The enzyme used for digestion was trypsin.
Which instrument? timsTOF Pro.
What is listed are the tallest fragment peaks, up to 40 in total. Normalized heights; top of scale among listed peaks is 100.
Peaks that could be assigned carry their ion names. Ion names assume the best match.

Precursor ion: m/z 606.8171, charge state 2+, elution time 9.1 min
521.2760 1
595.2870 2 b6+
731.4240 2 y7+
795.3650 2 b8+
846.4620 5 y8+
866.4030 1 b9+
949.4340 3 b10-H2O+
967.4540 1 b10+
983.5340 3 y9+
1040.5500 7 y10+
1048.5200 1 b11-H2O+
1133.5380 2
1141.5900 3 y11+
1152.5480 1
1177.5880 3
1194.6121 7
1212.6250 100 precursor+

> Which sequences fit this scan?
1) ATGHDIAEATVK (0.99)

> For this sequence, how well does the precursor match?
That is an error of +4.1 ppm, since the calculated m/z is 606.8146.

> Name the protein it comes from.
Uncharacterized protein (AM587_10001499, A0A0W8CXR0), residues 348 to 359; it is shared, with other genes numbering 4.

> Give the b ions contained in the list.
b6, b8, b9 and b10.